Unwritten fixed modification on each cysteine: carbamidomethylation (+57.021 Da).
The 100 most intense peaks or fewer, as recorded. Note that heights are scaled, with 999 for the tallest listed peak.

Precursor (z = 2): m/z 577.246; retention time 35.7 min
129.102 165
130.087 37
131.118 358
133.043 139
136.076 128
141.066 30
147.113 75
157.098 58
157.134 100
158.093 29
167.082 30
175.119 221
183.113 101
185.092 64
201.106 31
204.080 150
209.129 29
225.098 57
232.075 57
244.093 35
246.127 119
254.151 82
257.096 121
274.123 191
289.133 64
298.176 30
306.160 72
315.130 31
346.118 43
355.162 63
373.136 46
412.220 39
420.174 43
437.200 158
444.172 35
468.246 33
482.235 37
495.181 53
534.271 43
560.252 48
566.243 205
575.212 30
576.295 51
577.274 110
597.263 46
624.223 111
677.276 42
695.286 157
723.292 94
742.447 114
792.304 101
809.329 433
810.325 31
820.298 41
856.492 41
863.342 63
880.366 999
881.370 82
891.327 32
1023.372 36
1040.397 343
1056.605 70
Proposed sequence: LCANEEMMR - 0.99
Modified residues: only the fixed ones
Molecular formula: C44H76N14O16S3
Theoretical neutral mass: 1152.4726 Da
Bond coverage: 8 of 8
Measured neutral mass: 1152.477 Da
Peaks accounted for: 133.043 [imm(C(cam))], 158.093 [y_1-NH3], 175.119 [y_1], 204.080 [int. CA-CO], 232.075 [int. CA], 244.093 [int. NE], 246.127 [a_2], 274.123 [b_2], 289.133 [y_2-NH3], 306.160 [y_2], 315.130 [int. ANE], 346.118 [int. CAN], 373.136 [int. NEE], 420.174 [y_3-NH3], 437.200 [y_3], 444.172 [int. ANEE], 566.243 [y_4], 677.276 [y_5-H2O], 695.286 [y_5], 792.304 [y_6-NH3], 809.329 [y_6], 810.325 [y_6 M+1], 863.342 [y_7-NH3], 880.366 [y_7], 881.370 [y_7 M+1], 1023.372 [y_8-NH3], 1040.397 [y_8]

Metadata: This sample is of Homo sapiens origin. Sample details: clinical group: histologically normal; time: adult; material: testis; extract: basic reversed-phase peptide fractionation; method: basic reversed-phase fractionation, LTQ Orbitrap Elite; fraction: 21. Protease for the digest: trypsin. Peptide fragmentation: HCD.